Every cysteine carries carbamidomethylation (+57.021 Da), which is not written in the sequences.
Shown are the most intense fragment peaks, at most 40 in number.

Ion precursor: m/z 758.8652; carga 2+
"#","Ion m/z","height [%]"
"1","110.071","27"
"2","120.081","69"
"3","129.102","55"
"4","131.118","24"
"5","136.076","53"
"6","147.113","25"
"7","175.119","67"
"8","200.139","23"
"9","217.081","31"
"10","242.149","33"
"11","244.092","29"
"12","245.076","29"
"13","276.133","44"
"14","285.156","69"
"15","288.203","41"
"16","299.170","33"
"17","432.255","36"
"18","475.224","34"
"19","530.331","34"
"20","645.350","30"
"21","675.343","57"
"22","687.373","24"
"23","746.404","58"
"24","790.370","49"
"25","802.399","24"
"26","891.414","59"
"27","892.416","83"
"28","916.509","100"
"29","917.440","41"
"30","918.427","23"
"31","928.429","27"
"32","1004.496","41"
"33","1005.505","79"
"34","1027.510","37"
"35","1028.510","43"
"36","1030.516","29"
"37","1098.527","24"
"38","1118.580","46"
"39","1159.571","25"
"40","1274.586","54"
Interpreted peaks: 175.119 is y1 +R, 288.203 is y2 +I, 530.331 is y4 +LE, 645.350 is y5 +D, 746.404 is y6 +T, 916.509 is y8 +GL, 245.076 is b2 +DE, 217.081 is a2, 299.170 is int QGL
Plausible peptides:
#1 DENNQGLTDLEIR | 99%
Modifications: none; Calculated monoisotopic mass: 1515.7165 Da; Error: -0.4 ppm; Explained intensity: 25%; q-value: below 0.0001; Source protein: CYP4B1 (MEDL_45659, A0A8S3TVS7); Protein positions: 329-341; Taxon: Mytilus edulis; Precursor neutral mass: 1515.716 Da; Order taken from the database: D1-E2, N3-Q5, G6-L7, L10-E11

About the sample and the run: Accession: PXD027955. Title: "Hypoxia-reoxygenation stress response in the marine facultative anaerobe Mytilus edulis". The origin of the sample is Mytilus edulis. The sample: material: digestive gland mitochondria; extract: phosphoprotein enrichment; treatment: hypoxia-reoxygenation (10 min anoxia, 15 min reoxygenation). Protease: trypsin. MS/MS acquired on Q Exactive.